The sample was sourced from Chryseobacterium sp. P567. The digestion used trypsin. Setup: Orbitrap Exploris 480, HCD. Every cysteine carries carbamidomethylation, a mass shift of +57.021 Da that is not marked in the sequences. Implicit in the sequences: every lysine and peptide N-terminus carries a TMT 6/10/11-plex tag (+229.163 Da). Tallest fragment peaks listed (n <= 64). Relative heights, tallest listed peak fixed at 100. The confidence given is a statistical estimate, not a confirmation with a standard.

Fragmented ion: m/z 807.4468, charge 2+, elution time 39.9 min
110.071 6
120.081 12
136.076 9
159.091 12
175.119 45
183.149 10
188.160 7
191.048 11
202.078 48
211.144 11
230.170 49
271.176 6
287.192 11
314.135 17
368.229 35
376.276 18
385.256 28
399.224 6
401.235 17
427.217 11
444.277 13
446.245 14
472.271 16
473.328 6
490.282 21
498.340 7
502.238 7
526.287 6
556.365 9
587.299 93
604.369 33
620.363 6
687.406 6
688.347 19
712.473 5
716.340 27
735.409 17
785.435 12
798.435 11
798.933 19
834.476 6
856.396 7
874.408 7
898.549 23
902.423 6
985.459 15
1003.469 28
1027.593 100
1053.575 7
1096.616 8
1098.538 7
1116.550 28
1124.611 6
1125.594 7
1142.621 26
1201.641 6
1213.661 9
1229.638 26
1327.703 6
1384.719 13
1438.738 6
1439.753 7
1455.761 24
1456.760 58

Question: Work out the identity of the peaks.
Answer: 175.119 = y1 +R, 385.256 = y3 +PL, 498.340 = y4 +L, 712.473 = y6 +TL, 898.549 = y7 +W, 1027.593 = y8 +E, 1142.621 = y9 +N(+0.98), 1213.661 = y10 +A, 1327.703 = y11 +N, 287.192 = b1 +G, 401.235 = b2 +N, 472.271 = b3 +A, 587.299 = b4 +N(+0.98), 716.340 = b5 +E, 902.423 = b6 +W, 1003.469 = b7 +T, 1116.550 = b8 +L, 1229.638 = b9 +L, 271.176 = y2-NH3, 368.229 = y3-NH3, 1124.611 = y9-H2O, 1125.594 = y9-NH3, 985.459 = b7-H2O, 1098.538 = b8-H2O, 444.277 = a3, 688.347 = a5, 1201.641 = a9, 798.435 = prec-H2O^2, 798.933 = prec-NH3^2, 183.149 = internal-LP-CO, 211.144 = internal-LP, 159.091 = imm W, 230.170 = tag ion

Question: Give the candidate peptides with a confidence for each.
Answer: GNAN(+0.98)EWTLLPLR
Reliability: near certain

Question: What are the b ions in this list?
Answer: b1, b2, b3, b4, b5, b6, b7, b8 and b9.

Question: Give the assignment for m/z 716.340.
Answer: It is b5 at m/z 716.340: the first 5 residues (GNANE), charge 1+.

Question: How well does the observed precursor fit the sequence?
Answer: The mass error is +0.9 ppm, as the calculated m/z is 807.4461.